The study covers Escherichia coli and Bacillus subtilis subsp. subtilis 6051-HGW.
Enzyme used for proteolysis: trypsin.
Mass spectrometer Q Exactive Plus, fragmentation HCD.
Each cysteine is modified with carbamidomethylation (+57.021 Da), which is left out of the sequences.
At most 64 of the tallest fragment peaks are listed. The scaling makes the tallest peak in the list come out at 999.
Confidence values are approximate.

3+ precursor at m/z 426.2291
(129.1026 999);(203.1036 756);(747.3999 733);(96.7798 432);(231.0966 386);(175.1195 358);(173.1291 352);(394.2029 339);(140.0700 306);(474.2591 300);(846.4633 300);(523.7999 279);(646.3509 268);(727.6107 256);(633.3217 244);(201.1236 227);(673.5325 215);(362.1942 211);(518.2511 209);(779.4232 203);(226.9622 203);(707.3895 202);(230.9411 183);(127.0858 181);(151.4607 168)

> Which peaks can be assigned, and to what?
internal-VT-28 = 173.1291, y1 = 175.1195, internal-VT = 201.1236, a2 = 203.1036, b2 = 231.0966, y8(2+) = 474.2591, y4 = 518.2511, y9(2+) = 523.7999, y5 = 646.3509, y6 = 747.3999, y7 = 846.4633

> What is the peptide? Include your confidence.
TEVTVTKVEDR
Estimated confidence: confident, 99%
Runners-up: none in contention

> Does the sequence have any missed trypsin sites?
1, after K7.